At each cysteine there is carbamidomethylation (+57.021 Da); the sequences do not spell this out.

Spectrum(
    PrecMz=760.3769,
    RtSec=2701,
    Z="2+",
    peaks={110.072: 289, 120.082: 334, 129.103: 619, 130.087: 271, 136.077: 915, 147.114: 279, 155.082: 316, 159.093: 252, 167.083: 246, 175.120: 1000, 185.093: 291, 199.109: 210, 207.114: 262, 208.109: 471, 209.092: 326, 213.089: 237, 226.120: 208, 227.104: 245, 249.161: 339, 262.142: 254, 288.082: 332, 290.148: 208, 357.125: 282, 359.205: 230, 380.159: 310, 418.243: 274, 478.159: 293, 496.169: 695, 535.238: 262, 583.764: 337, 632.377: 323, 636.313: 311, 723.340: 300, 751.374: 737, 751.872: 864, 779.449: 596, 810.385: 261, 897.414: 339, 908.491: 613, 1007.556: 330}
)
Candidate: QPGDDVEFTIKDR
Reliability: 99%
PTMs: none; Chemical formula: C65H102N18O24; Theoretical neutral mass: 1518.7314 Da; Share of listed intensity explained: 52%; Cleavages seen: 8 of 12; Protein: Cold shock domain-containing protein E1 (CSDE1, O75534); Position in protein: 224-236; Measured neutral mass: 1518.739 Da; Order taken from the database: Q1-P2, G3-D5, T9-I10
Peak assignments: {"120.082": "Imm-F", "155.082": "internal PG", "175.120": "y_1", "208.109": "b_2-H2O", "209.092": "b_2-NH3", "226.120": "b_2", "288.082": "internal GDD", "290.148": "y_2", "380.159": "b_4-H2O", "418.243": "y_3", "496.169": "b_5-NH3", "632.377": "y_5", "751.374": "precursor-H2O++", "751.872": "precursor-NH3++", "779.449": "y_6", "908.491": "y_7", "1007.556": "y_8"}

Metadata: The origin of the sample is Homo sapiens. Fragmentation was done with HCD.